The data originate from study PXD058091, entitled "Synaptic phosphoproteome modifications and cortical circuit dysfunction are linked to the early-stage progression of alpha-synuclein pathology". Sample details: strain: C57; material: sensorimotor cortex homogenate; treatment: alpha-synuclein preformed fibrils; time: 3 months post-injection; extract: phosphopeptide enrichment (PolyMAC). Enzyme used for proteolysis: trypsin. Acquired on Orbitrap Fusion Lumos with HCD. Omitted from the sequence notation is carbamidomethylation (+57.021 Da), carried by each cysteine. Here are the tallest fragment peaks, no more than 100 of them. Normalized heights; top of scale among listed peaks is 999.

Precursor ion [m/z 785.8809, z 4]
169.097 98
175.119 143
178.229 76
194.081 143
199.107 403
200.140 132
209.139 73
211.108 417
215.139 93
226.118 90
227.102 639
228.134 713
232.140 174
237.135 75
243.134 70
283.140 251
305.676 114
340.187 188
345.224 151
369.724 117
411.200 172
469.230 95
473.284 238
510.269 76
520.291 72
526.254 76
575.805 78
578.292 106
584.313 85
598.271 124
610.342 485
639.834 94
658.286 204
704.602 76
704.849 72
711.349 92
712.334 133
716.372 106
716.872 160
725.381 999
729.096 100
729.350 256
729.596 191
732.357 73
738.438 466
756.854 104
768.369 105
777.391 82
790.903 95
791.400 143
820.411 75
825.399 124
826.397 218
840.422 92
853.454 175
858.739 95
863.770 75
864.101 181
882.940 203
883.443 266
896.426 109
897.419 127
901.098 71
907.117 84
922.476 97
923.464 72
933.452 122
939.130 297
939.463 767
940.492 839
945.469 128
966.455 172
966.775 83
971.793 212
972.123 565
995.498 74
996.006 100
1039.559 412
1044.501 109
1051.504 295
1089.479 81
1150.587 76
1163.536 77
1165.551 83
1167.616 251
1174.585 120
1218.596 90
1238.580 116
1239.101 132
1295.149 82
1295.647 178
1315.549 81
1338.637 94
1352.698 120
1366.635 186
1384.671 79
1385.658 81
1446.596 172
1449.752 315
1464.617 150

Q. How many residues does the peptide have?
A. The peptide is 27 residues long.

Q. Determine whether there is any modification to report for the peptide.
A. Yes, the following: phosphorylation on S11.

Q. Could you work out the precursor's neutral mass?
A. 3139.494 Da, from (m/z − 1.00728) × 4.

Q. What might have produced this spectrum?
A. VQPEIEELDRS[Phospho]PSMPGQQVSDKHQLGR
Confidence in the match: 95%

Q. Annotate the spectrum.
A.
- y1+, 175.119
- int PE-CO, 199.107
- a2+, 200.140
- b2-NH3+, 211.108
- int EI-CO, 215.139
- int QP, 226.118
- int PE, 227.102
- b2+, 228.134
- y2+, 232.140
- int EI, 243.134
- int PGQ, 283.140
- y5++, 305.676
- int PEI, 340.187
- y3+, 345.224
- y6++, 369.724
- int PGQQ, 411.200
- int PEIE, 469.230
- y4+, 473.284
- int PGQQV, 510.269
- y9++, 520.291
- y10-NH3++, 575.805
- y10++, 584.313
- int PEIEE, 598.271
- y5+, 610.342
- y11-NH3++, 639.834
- y13-H2O++, 716.372
- y13-NH3++, 716.872
- y13++, 725.381
- y25++++, 729.096
- y25++++ iso1, 729.350
- y25++++ iso2, 729.596
- y6+, 738.438
- y14++, 790.903
- y14++ iso1, 791.400
- b7+, 825.399
- y7+, 853.454
- y22+++, 858.739
- y16++, 882.940
- y16++ iso1, 883.443
- y23+++, 896.426
- y8-H2O+, 922.476
- y8-NH3+, 923.464
- y8+, 940.492
- y17++, 966.455
- y25+++, 971.793
- y25+++ iso1, 972.123
- y18-H3PO4++, 995.498
- y18-H3PO4++ iso1, 996.006
- y9+, 1039.559
- y18++, 1044.501
- y10-NH3+, 1150.587
- y10+, 1167.616
- y23-H3PO4++, 1295.149
- y23-H3PO4++ iso1, 1295.647
- y12+, 1352.698
- y13+, 1449.752